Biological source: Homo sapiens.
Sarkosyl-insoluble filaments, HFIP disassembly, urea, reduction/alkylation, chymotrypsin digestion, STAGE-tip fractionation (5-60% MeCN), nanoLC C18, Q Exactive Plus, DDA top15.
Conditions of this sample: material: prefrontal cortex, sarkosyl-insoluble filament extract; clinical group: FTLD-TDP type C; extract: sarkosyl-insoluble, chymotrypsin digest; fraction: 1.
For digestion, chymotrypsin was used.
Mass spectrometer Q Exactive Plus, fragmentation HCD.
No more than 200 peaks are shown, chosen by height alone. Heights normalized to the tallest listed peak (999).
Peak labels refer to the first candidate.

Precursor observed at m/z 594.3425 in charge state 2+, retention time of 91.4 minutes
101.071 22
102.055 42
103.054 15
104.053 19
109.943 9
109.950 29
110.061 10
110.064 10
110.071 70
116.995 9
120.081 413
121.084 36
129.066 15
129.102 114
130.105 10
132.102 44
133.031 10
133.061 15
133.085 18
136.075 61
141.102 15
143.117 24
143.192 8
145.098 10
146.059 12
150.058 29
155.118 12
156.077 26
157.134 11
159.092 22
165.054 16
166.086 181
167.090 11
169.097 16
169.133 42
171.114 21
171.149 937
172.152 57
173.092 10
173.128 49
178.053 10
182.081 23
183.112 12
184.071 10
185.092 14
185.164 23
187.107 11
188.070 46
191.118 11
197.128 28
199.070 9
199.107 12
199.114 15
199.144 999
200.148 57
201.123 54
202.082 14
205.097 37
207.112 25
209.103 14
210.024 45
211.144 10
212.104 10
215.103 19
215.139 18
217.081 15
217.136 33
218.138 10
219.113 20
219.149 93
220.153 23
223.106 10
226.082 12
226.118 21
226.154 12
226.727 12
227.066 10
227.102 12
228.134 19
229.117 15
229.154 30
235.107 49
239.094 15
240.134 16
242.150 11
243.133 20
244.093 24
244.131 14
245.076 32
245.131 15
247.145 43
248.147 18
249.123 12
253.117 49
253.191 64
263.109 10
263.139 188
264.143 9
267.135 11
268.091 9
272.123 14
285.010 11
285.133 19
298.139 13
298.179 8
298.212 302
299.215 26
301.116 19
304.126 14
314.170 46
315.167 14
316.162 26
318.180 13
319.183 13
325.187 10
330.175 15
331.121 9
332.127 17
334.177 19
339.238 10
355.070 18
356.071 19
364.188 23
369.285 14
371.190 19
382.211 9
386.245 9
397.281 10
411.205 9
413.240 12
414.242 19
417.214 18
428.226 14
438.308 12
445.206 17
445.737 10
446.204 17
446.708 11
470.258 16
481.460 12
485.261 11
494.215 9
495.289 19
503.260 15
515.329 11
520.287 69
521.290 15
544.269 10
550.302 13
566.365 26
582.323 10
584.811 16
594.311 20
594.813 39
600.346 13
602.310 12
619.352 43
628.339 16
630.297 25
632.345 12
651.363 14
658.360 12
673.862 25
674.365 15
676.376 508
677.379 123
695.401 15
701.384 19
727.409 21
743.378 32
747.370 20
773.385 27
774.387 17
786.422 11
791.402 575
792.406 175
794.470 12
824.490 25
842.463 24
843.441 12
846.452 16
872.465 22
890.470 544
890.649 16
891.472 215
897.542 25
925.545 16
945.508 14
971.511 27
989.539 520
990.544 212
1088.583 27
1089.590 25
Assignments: {"120.081": "Imm-F", "121.084": "Imm-F M+1", "166.086": "y1", "167.090": "y1 M+1", "171.114": "internal TP-CO", "171.149": "a2", "172.152": "a2 M+1", "187.107": "internal VD-CO", "199.107": "internal TP", "199.144": "b2", "200.148": "b2 M+1", "215.103": "internal VD", "263.139": "y2", "264.143": "y2 M+1", "272.123": "internal VDG", "298.212": "b3", "299.215": "b3 M+1", "314.170": "internal VVD", "330.175": "y6-NH3++", "364.188": "y3", "369.285": "a4", "371.190": "internal VVDG", "397.281": "b4", "413.240": "internal VVVD", "414.242": "internal GVRT", "428.226": "internal DGVR", "445.737": "y8++", "503.260": "y4-NH3", "520.287": "y4", "521.290": "y4 M+1", "619.352": "y5", "658.360": "y6-H2O", "676.376": "y6", "677.379": "y6 M+1", "791.402": "y7", "792.406": "y7 M+1", "824.490": "b8", "872.465": "y8-H2O", "890.470": "y8", "891.472": "y8 M+1", "925.545": "b9", "989.539": "y9", "990.544": "y9 M+1"}
Candidate peptides:
- VVVVDGVRTPF (99%)
Chemical formula: C55H90N14O15
Monoisotopic mass: 1186.6710 Da
Mass error: -0.5 ppm
Measured neutral mass: 1186.670 Da
Peptide ends: one end was not made by the enzyme
Residues the ladder does not order: none